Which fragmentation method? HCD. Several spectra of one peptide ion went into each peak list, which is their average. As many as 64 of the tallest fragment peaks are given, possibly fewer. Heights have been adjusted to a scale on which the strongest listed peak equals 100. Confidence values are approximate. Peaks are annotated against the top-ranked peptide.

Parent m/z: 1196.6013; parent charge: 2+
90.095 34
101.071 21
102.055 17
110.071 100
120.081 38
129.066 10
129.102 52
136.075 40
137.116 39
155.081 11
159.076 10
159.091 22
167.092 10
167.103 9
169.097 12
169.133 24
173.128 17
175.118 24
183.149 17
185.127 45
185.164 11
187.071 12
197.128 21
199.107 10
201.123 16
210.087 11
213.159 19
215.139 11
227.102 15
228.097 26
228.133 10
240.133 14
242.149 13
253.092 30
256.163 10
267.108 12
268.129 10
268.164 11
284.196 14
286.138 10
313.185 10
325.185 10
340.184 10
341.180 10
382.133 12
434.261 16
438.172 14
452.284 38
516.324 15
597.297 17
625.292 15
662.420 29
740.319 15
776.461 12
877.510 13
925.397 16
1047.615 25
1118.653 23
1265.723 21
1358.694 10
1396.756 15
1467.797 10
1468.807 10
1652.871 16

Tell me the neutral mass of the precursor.
The expression (m/z − 1.00728) × 2 evaluates to 2391.188 Da.

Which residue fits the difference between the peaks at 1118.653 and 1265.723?
A gap of 147.070 fits phenylalanine (F), residue mass 147.068.

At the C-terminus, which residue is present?
Arginine, written R.

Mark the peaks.
y1 (185.127); y2 (256.163); y4 (452.284); y6 (662.420); y7 (776.461); y8 (877.510); y10 (1047.615); y11 (1118.653); y12 (1265.723); y13 (1396.756); y14 (1467.797); y16 (1652.871); b2 (159.076); b6 (625.292); b7 (740.319); b9 (925.397); b3-18 (228.097); b4-18 (341.180); a6 (597.297); int. AGL (242.149); int. PVA (268.164); int. NPL (325.185); int. EHD (382.133); int. HDGQ (438.172); imm. Q (101.071); imm. E (102.055); imm. H (110.071); imm. F (120.081); y14 iso1 (1468.807)

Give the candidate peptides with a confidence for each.
ASSIEHDGQAMFAGLTNPLPVAR(+10)
Assignment confidence: 99%

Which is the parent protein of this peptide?
Bifunctional protein TrpGD (trpGD, P00904), residues 109 to 131.

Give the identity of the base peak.
The ion imm. H gives the peak at m/z 110.071; it corresponds to the immonium ion of histidine.